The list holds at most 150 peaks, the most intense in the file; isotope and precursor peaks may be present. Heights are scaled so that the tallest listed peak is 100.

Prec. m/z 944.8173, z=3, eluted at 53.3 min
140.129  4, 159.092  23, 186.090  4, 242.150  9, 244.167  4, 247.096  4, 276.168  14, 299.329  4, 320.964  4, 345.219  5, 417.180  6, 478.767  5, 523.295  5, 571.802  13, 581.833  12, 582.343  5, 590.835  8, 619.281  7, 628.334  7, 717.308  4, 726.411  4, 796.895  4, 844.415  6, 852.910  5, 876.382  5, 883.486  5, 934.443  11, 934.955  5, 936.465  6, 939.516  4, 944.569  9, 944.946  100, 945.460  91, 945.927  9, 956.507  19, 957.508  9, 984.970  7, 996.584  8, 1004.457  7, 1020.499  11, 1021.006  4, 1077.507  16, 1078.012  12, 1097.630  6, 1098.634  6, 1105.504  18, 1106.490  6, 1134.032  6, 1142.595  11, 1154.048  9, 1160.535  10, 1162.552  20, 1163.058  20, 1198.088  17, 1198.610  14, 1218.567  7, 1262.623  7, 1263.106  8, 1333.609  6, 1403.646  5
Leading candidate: IQASVRDILTTLGMDLTDDSLNDTPK
Chance of being right: 90%
Lower-ranked matches: nothing close
Modified residues: none
Elemental formula: C119H202N32O45S
Monoisotopic mass: 2831.4223 Da
Share of listed intensity explained: 14%
Protein: GTP cyclohydrolase 1 (folE, F0RGD1)
Protein positions: 43-68
Organism: Cellulophaga lytica
Observed mass: 2831.430 Da
Peaks accounted for: 244.167 -> y2, 345.219 -> y3, 1004.457 -> y9, 1105.504 -> y10, 1218.567 -> y11, 1333.609 -> y12, 242.150 -> b2, 883.486 -> b8, 996.584 -> b9, 1097.630 -> b10, 590.835 -> b11-H2O++, 417.180 -> LGMD internal, 1098.634 -> b10 iso1
Further peaks fit a co-eluting peptide: ANIKADITEWLEAGINATYSITDKNGIQENNDTR/4 at m/z 945.47, with 276.168 -> y2, 619.281 -> y5, 726.411 -> b7, 876.382 -> y7, 956.507 -> b9, 1160.535 -> y10, 1403.646 -> y12

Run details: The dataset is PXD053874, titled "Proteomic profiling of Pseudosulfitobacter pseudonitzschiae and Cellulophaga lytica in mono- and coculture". The study's record names Cellulophaga lytica and Pseudosulfitobacter pseudonitzschiae. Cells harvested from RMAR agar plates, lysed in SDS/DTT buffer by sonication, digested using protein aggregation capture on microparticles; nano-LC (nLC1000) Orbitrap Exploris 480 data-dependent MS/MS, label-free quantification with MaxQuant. The proteins had been digested by trypsin. Instrument = Orbitrap Exploris 480; fragmentation = HCD.